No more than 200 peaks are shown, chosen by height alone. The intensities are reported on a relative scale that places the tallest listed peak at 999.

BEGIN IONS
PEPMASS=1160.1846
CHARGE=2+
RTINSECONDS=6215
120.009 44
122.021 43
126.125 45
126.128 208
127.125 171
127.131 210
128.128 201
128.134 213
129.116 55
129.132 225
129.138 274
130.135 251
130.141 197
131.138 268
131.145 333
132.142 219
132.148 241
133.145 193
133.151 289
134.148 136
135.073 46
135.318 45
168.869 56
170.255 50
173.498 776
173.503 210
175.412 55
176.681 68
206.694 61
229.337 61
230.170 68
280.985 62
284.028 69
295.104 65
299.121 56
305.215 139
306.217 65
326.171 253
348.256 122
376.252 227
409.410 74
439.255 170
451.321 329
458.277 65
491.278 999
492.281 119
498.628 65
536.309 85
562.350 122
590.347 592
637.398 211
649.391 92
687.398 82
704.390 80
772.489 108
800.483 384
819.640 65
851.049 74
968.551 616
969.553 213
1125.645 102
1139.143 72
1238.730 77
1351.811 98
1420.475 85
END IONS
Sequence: (+304.21)-ADVPLPLDLLPSFWK(+304.21) - confident, 99%
Modified residues: a TMTpro tag on the N-terminus and a TMTpro tag on K15
Molecular formula: C100[13C]14H177N19[15N]4O27
Theoretical neutral mass: 2318.3535 Da
Intensity explained: 78%
Backbone bonds with an ion: 10 of 14
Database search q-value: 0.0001
Observed mass: 2318.355 Da
Stretches of unproven order: P6-D8, P11-F13
Peak labels:
ion	m/z
b2	491.278
y5	968.551
b3	590.347
b5	800.483
tag reporter	131.145
y1	451.321
tag reporter	133.151
tag reporter	129.138
tag reporter	131.138
internal-PLD	326.171
tag reporter	130.135
tag reporter	132.148
b1	376.252
tag reporter	129.132
tag reporter	132.142
tag reporter	128.134
y5 M+1	969.553
y2	637.398
tag reporter	127.131
tag reporter	126.128
tag reporter	128.128
tag reporter	130.141
tag reporter	133.145
tag reporter	127.125
internal-LPLD	439.255
cleaved tag	305.215
tag reporter	134.148
a3	562.350
a1	348.256
b2 M+1	492.281
a5	772.489
b8	1125.645
b10	1351.811
internal-PLPLDL	649.391
internal-PLPLD	536.309
b4	687.398
b9	1238.730
cleaved tag M+1	306.217
tag reporter	126.125

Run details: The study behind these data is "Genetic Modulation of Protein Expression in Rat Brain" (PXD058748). The biological material was derived from Rattus norvegicus. Conditions of this sample: material: whole brain. Protease used: trypsin. For these measurements the instrument was Orbitrap Fusion and fragmentation was done by HCD.